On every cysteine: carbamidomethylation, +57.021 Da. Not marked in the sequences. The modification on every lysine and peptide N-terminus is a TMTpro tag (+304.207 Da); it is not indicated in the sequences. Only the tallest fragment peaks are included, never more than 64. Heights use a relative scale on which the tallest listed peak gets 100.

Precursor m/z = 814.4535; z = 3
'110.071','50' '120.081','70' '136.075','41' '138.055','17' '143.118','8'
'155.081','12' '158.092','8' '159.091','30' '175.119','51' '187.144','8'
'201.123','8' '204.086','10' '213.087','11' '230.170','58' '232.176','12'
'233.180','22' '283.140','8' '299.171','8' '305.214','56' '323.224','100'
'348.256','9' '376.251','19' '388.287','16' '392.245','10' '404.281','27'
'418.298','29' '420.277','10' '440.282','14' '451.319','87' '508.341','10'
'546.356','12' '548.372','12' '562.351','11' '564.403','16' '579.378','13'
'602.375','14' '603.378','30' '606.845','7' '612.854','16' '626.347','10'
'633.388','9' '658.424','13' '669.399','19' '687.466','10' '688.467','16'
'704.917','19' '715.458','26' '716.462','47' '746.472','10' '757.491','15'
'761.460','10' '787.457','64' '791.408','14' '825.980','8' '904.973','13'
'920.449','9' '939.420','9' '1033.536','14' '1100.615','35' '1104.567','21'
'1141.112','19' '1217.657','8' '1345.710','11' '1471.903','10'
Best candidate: KTQ(deam)EQLALEMAELTAR
Estimated confidence: 70%
Could also be: KTQEQ(deam)LALEMAELTAR (5%); something unlisted (25%)
Peaks accounted for for the leading candidate: 175.119 [y(1)]; 791.408 [y(7)]; 920.449 [y(8)]; 1033.536 [y(9)]; 1104.567 [y(10)]; 1217.657 [y(11)]; 1345.710 [y(12)]; 612.854 [b(5)^2]; 669.399 [b(6)^2]; 704.917 [b(7)^2]; 761.460 [b(8)^2]; 825.980 [b(9)^2]; 158.092 [y(1)-NH3]; 305.214 [cleaved tag]

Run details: The sample was prepared from Homo sapiens. The proteins had been digested by trypsin. Recorded with HCD fragmentation (instrument: Orbitrap Exploris 480).